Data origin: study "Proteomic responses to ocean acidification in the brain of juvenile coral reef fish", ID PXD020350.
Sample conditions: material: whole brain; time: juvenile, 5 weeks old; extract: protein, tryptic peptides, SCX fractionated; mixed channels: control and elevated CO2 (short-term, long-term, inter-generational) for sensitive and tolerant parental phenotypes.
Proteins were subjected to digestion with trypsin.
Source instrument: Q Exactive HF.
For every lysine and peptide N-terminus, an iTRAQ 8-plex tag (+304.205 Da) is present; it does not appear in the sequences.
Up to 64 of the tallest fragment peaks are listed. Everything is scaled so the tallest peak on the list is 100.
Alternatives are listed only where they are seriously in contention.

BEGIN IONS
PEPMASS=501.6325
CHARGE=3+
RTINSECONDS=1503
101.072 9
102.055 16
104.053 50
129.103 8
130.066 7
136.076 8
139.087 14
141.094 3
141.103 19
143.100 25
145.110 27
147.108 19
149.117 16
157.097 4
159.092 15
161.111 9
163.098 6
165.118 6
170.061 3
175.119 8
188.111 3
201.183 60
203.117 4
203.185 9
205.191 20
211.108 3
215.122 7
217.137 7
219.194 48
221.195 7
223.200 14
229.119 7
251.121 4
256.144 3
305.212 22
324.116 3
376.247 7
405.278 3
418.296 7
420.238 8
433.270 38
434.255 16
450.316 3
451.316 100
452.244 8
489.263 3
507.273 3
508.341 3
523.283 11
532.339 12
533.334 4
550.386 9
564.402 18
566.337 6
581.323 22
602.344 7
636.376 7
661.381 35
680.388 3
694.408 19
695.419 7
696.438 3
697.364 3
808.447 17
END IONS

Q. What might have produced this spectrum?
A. QVEFMIK
ID confidence: high
Runners-up: none close

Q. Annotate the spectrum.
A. [(451.32, "y1+"), (104.05, "M immonium"), (433.27, "b1+"), (661.38, "b3+"), (305.21, "cleaved tag"), (564.40, "y2+"), (808.45, "b4+"), (102.06, "E immonium"), (532.34, "b2+"), (101.07, "Q immonium"), (405.28, "a1+")]

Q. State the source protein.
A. Aspartate aminotransferase (A0A3Q1H9V7), residues 367 to 373.

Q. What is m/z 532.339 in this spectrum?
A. The peak at m/z 532.339 is b2+: the first 2 residues (QV), charge 1+.